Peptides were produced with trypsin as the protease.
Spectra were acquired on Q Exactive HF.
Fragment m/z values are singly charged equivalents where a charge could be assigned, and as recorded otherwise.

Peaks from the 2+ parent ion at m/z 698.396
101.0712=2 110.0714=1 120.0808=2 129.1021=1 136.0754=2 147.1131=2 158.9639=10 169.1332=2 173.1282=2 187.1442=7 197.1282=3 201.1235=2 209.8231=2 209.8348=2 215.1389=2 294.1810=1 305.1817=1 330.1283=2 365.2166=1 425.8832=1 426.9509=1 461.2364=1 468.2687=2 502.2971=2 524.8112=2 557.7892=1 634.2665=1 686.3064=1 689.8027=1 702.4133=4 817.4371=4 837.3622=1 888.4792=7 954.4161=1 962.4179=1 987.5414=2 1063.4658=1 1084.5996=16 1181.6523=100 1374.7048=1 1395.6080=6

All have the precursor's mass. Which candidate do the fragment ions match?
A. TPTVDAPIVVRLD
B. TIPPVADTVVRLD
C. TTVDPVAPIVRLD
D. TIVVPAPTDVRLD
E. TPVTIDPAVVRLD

B - TIPPVADTVVRLD. Compare the matched b and y ions: 1 for A, 8 for B, 1 for C, 3 for D and 1 for E.

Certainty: 99%
Fragment assignments:
173.1282  internal TV-CO
187.1442  a(2)
197.1282  b(2)-H2O
201.1235  internal TV
215.1389  b(2)
294.1810  b(3)-H2O
365.2166  internal PPVA
502.2971  y(4)
702.4133  y(6)
817.4371  y(7)
888.4792  y(8)
987.5414  y(9)
1084.5996  y(10)
1181.6523  y(11)